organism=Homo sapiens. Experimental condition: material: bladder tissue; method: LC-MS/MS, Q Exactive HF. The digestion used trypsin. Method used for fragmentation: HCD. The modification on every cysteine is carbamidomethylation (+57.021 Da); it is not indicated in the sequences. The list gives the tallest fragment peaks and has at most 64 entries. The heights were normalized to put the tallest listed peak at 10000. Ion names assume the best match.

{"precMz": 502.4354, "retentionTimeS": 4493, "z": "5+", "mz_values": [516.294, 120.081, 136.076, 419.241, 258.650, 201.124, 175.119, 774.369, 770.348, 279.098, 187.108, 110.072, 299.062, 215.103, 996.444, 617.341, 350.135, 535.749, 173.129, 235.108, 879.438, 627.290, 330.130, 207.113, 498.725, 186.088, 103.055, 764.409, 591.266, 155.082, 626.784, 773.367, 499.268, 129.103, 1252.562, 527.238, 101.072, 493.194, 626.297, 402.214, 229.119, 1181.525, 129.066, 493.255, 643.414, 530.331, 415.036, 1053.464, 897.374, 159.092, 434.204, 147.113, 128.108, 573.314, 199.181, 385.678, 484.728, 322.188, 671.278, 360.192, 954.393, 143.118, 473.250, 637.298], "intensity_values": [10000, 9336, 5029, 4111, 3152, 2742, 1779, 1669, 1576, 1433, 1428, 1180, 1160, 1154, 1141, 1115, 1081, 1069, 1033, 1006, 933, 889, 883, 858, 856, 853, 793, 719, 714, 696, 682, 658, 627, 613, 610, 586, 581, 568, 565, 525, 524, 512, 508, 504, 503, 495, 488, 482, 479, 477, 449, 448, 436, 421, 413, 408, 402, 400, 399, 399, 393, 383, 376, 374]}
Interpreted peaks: 175.119 y(1), 322.188 y(2), 419.241 y(3), 516.294 y(4), 258.650 y(4)++, 617.341 y(5), 764.409 y(6), 879.438 y(7), 201.124 b(2), 770.348 b(7), 385.678 b(7)++, 434.204 b(8)++, 996.444 b(9), 498.725 b(9)++, 1053.464 b(10), 527.238 b(10)++, 1181.525 b(11), 591.266 b(11)++, 1252.562 b(12), 626.784 b(12)++, 402.214 y(3)-NH3, 499.268 y(4)-NH3, 173.129 a(2), 155.082 internal-GP, 186.088 internal-GQ, 187.108 internal-DV-CO, 207.113 internal-AY-CO, 215.103 internal-DV, 235.108 internal-AY, 279.098 internal-YD, 330.130 internal-DVD, 350.135 internal-AYD, 493.194 internal-YDVD, 101.072 imm Q, 110.072 imm H, 120.081 imm F, 136.076 imm Y, 627.290 b(12)++ isotope
First choice: VTYHPDGPEGQAYDVDFTPPFR
Posterior probability: 99%
Other possibilities: -
Modifications: none
Elemental formula: C115H158N28O36
Calculated monoisotopic mass: 2507.1394 Da
Error: +0.5 ppm
Cleavages seen: 14 of 21
From protein: Lysine--tRNA ligase (KARS1, Q15046)
Position in protein: 371-392
Measured neutral mass: 2507.141 Da
Order not shown by the fragments: V1-T2, Y3-G7, Y13-V15